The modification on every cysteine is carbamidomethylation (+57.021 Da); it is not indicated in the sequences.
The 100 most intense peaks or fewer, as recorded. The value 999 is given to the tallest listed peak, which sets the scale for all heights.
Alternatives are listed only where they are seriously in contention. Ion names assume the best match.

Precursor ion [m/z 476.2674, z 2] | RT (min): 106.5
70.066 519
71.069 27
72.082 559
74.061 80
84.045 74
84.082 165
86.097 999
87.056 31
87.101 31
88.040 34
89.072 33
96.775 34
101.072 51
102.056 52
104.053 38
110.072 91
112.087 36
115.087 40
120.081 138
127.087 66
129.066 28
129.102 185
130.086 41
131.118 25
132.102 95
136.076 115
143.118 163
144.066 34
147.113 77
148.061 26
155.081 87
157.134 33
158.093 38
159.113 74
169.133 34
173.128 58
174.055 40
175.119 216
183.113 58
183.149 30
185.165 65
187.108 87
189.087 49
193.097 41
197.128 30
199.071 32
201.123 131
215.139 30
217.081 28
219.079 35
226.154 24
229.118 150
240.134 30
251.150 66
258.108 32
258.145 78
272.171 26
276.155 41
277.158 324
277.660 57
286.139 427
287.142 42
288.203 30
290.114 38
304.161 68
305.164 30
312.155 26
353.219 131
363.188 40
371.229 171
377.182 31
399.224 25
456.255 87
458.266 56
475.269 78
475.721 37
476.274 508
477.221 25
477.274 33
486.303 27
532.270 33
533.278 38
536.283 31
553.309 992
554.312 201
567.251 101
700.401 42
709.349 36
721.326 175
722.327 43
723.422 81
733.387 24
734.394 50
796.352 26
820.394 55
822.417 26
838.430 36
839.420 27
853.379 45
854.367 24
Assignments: 175.119 y1, 272.171 y2, 456.255 y4, 553.309 y5, 277.158 y5²⁺, 229.118 b2, 286.139 b3, 399.224 b4, 158.093 y1-NH3, 536.283 y5-NH3, 201.123 a2, 258.145 a3, 371.229 a4, 70.066 Imm-P, 86.097 Imm-L/I, 88.040 Imm-D, 112.087 Imm-R-NH3, 71.069 Imm-P isotope, 87.101 Imm-L/I isotope, 277.660 y5²⁺ isotope, 287.142 b3 isotope, 554.312 y5 isotope
First choice: LDGIPPSPR - confident, 99%
Mods: none | Calculated monoisotopic mass: 950.5185 Da | Bond coverage: 6 of 8

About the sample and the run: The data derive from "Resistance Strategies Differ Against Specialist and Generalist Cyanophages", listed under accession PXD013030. The sample: organism: Synechococcus; treatment: cyanophage infection. For digestion, trypsin was used. Fragmentation was carried out by HCD, with Q Exactive as the instrument.